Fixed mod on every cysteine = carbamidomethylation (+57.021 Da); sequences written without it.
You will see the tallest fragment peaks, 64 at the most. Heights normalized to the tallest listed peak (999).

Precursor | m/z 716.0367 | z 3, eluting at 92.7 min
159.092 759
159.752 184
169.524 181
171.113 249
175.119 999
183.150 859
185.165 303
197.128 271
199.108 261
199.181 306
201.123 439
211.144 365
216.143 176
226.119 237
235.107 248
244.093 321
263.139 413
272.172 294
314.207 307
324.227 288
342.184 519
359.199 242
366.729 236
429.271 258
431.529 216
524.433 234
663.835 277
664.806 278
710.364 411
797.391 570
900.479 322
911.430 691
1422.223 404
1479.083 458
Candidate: LPELQQAVDQINSGFFSPR (0.90)
Formula: C96H148N26O30
Theoretical neutral mass: 2145.0855 Da
Bond coverage: 7 of 18
Order not fixed by the main ion series: L1-P2, E3-I11, G14-F16
Peak labels:
175.119 y1+
272.172 y2+
359.199 y3+
710.364 y6+
797.391 y7+
911.430 y8+
211.144 b2+
183.150 a2+

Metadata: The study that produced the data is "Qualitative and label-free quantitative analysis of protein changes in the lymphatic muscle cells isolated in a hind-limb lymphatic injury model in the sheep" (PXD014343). Sample organism: Ovis aries. Conditions of this sample: material: primary lymphatic muscle cells (cultured); medium: DMEM high glucose with 10% fetal bovine serum; pooling: cells pooled from three sheep by leg of origin. The digesting enzyme was trypsin. The experiment used Q Exactive as its mass spectrometer.